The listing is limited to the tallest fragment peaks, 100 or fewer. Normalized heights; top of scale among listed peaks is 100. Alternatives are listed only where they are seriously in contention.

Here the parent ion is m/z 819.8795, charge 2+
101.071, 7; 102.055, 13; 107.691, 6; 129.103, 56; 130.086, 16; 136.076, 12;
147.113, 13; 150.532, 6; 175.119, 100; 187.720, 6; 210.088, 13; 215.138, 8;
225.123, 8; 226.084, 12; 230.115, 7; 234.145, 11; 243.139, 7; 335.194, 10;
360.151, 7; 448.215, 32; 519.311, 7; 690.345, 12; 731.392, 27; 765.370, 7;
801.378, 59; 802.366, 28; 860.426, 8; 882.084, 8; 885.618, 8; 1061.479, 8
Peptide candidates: {"ENEDYKEPDALTSK": "good"}
Mods: none
Elemental formula: C69H107N17O29
Precursor mass error: +1.5 ppm
Cleavages seen: 6 of 13
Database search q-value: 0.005
Source protein: J domain-containing protein (PTTT1_LOCUS54256, A0A8J9XAK7)
Residues: 225-238
Species: Phaeodactylum tricornutum
Neutral mass: 1637.744 Da
What each peak is: 147.113: y1, 234.145: y2, 335.194: y3, 519.311: y5, 731.392: y7, 860.426: y8, 129.103: y1-H2O, 130.086: y1-NH3, 226.084: b2-H2O, 102.055: a1, 136.076: Imm-Y

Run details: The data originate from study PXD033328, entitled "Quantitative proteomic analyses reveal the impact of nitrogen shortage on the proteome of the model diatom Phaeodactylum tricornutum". Species: Phaeodactylum tricornutum. Proteins were cut into peptides with trypsin. Instrument: Q Exactive HF, HCD.